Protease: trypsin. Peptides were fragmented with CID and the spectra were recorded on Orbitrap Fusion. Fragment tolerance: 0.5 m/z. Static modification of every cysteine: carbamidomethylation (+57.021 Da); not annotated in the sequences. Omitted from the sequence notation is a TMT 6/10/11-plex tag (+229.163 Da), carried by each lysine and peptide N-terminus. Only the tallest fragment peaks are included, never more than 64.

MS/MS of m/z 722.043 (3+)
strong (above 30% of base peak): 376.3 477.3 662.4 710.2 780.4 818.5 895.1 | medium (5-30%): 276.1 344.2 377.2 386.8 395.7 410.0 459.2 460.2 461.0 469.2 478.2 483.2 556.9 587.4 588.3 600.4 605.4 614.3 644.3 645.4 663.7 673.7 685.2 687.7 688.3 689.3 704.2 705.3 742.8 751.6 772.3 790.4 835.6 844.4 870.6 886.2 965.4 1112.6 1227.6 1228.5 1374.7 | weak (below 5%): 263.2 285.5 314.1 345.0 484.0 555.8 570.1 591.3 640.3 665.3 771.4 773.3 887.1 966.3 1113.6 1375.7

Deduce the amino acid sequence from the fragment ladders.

The precursor, m/z 722.043 with charge state 3+, has neutral mass 2163.107 Da.

Here is the y series, read from the C-terminus and starting from water plus a proton (19.018):
y1 376.3: +357.3 = K(+229.16)
y2 477.3: +101.0 = T
y3 605.4: +128.1 = Q
y4 662.4: +57.0 = G
y5 790.4: +128.0 = Q
Gap from the last y ion to MH+: 1373.7 = an open gap

With a proton (1.007) as the starting point, the b ladder from the N-terminus reads:
b1 344.2: +343.2 = N with the terminal +229.16
b3 588.3: +244.1 = a gap, perhaps D + E, or F + P, or L/I + M, or M(+15.99) + P
b5 818.5: +230.2 = a gap, perhaps D + D, or E + T, or M + V
b6 965.4: +146.9 = F
b7 1112.6: +147.2 = F
b8 1227.6: +115.0 = D
b9 1374.7: +147.1 = F

From these steps alone: N{244.1}{230.2}FFDFQGQTK.

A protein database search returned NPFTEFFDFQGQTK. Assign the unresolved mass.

Gap 244.1 -> PF (244.121)
Gap 230.2 -> TE (230.090)
Whole peptide: calculated 2163.104 Da, measured 2163.107.

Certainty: 99%
Assignments:
ion	m/z
y1 +K	376.3
y2 +T	477.3
y3 +Q	605.4
y4 +G	662.4
y5 +Q	790.4
y5++	395.7
y6++ +F	469.2
y8++ +FD	600.4
b1 +N	344.2
b3 +PF	588.3
b5 +TE	818.5
b6 +F	965.4
b6++	483.2
b7 +F	1112.6
b7++	556.9
b8 +D	1227.6
b8++	614.3
b9 +F	1374.7
b9++	687.7
b11++ +QG	780.4
b12++ +Q	844.4
b13++ +T	895.1
y3-H2O	587.4
y4-H2O	644.3
y8-H2O++	591.3
b11-H2O++	771.4
b12-H2O++	835.6
b13-H2O++	886.2
y1 M+1	377.2
y2 M+1	478.2
b6 M+1	966.3
b7 M+1	1113.6
b8 M+1	1228.5
b9 M+1	1375.7